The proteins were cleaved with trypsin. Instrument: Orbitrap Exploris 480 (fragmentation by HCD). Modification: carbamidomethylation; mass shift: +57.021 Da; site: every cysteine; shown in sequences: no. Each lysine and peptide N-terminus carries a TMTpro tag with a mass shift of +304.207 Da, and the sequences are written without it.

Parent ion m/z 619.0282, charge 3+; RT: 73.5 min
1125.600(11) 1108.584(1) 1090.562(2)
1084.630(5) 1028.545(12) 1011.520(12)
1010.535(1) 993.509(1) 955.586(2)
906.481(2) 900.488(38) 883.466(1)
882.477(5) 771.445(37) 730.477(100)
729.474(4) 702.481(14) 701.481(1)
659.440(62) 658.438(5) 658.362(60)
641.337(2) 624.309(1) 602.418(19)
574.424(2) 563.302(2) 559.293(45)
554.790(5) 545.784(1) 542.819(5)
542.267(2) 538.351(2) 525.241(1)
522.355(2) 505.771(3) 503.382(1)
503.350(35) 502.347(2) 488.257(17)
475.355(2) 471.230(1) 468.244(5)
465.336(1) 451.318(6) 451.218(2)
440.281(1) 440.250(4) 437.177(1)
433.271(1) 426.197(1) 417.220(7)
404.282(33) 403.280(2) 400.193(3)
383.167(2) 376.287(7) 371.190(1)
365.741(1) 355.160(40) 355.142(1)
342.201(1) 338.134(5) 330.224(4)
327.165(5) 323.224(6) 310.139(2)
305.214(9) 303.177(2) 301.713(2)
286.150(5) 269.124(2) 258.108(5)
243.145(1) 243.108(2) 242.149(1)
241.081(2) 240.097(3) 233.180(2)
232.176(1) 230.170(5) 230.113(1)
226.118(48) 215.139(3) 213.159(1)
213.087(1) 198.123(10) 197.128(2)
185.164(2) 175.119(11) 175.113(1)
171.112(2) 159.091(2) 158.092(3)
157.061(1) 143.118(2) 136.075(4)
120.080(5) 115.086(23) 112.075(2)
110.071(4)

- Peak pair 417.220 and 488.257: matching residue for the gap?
  The residue mass of alanine (A) is 71.037, which matches the gap of 71.037.

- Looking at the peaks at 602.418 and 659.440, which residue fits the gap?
  Here the gap is 57.022, a match for glycine (G) with its residue mass of 57.021.

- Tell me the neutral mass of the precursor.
  First m/z − 1.00728, then × 3: 1854.063 Da.

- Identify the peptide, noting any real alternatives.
  VVVGAPQEIVAANQR [0.99]

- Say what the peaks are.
  175.12 -> y1; 303.18 -> y2; 417.22 -> y3; 488.26 -> y4; 559.29 -> y5; 658.36 -> y6; 771.45 -> y7; 900.49 -> y8; 1028.55 -> y9; 1125.60 -> y10; 563.30 -> y10²⁺; 404.28 -> b1; 503.35 -> b2; 602.42 -> b3; 659.44 -> b4; 730.48 -> b5; 955.59 -> b7; 1084.63 -> b8; 158.09 -> y1-NH3; 286.15 -> y2-NH3; 400.19 -> y3-NH3; 471.23 -> y4-NH3; 542.27 -> y5-NH3; 641.34 -> y6-NH3; 882.48 -> y8-H2O; 883.47 -> y8-NH3; 1010.54 -> y9-H2O; 1011.52 -> y9-NH3; 505.77 -> y9-H2O²⁺; 554.79 -> y10-NH3²⁺; 376.29 -> a1; 475.36 -> a2; 574.42 -> a3; 702.48 -> a5; 143.12 -> internal-VA-CO; 171.11 -> internal-VA; 185.16 -> internal-IV-CO; 198.12 -> internal-PQ-CO; 213.16 -> internal-IV; 226.12 -> internal-PQ; 230.11 -> internal-QE-CO; 240.10 -> internal-QE-H2O; 242.15 -> internal-VAA; 243.11 -> internal-NQ; 258.11 -> internal-QE; 342.20 -> internal-EIV; 355.16 -> internal-PQE; 371.19 -> internal-QEI; 426.20 -> internal-APQE; 468.24 -> internal-PQEI; 305.21 -> intact tag

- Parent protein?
  Integrin alpha-M (ITGAM, P11215), residues 46 to 60.

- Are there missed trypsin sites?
  Count: 0.

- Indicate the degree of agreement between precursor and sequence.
  The theoretical value, m/z 619.0289, yields a relative error of -1.1 ppm.

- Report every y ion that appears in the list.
  y1, y2, y3, y4, y5, y6, y7, y8, y9 and y10.